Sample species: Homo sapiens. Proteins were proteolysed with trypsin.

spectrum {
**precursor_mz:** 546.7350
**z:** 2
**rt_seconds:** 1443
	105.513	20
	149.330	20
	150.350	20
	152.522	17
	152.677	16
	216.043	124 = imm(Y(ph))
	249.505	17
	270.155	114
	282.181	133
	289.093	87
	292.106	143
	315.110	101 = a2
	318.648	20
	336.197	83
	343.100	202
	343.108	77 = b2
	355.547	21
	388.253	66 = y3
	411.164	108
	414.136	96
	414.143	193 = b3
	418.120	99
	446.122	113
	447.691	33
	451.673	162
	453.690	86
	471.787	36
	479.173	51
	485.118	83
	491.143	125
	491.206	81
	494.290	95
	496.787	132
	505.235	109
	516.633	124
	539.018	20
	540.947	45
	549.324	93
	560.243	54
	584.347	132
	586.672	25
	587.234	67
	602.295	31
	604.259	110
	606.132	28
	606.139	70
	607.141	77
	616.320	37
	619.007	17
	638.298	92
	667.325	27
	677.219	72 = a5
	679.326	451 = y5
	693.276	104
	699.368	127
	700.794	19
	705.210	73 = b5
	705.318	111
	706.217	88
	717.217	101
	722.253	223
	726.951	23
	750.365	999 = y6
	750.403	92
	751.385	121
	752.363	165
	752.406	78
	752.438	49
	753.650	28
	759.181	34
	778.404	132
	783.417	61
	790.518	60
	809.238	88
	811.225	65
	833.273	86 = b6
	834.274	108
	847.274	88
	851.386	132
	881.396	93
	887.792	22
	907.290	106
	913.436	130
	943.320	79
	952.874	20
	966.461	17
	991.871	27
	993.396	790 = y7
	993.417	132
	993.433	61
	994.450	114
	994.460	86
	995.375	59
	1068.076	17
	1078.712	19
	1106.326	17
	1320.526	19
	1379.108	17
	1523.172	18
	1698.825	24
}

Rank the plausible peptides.
VY[Phospho]AMC[Carbamidomethyl]QIK
Estimated confidence: 99%

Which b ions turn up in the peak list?
b2, b3, b5 and b6.

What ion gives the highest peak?
The peak at m/z 750.365 is y6: the last 6 residues (AMCQIK), charge 1+.